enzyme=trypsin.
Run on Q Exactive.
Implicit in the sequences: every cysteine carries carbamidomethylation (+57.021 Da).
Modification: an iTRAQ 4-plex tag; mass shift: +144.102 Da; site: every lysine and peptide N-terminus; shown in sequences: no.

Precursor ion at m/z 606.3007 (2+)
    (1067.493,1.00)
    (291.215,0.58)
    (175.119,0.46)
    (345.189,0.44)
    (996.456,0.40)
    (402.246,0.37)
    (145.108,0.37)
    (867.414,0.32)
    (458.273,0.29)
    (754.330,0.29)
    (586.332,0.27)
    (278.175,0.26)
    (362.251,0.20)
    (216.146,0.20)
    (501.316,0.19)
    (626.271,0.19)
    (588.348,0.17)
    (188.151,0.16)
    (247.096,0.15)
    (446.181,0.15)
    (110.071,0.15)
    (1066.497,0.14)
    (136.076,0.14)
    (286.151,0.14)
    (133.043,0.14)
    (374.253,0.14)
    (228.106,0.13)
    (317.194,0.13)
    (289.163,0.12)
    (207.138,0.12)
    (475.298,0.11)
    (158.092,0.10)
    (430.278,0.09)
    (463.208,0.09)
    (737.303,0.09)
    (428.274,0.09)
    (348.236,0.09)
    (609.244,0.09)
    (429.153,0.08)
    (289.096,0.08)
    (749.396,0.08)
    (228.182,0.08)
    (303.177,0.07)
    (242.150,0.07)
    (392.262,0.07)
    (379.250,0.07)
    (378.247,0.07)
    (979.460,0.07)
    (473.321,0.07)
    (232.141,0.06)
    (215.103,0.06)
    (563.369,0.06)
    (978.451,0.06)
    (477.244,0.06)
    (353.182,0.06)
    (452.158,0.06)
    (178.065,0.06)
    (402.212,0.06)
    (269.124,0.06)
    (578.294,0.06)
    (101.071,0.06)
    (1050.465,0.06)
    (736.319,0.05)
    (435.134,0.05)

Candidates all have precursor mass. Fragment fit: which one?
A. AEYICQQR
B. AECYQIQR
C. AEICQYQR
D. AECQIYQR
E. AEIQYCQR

The answer is E. How many b and y ions does each candidate match? 6 for A, 6 for B, 8 for C, 6 for D and 12 for E.

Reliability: near certain
Interpreted peaks: 175.119 y1, 303.177 y2, 463.208 y3, 626.271 y4, 754.330 y5, 867.414 y6, 996.456 y7, 216.146 b1, 345.189 b2, 458.273 b3, 586.332 b4, 749.396 b5, 158.092 y1-NH3, 286.151 y2-NH3, 446.181 y3-NH3, 609.244 y4-NH3, 737.303 y5-NH3, 978.451 y7-H2O, 188.151 a1, 317.194 a2, 430.278 a3, 242.150 int IQ, 289.096 int CQ, 452.158 int QYC, 101.071 immonium Q, 133.043 immonium C(cam), 136.076 immonium Y, 145.108 cleaved tag, 979.460 y7-H2O 13C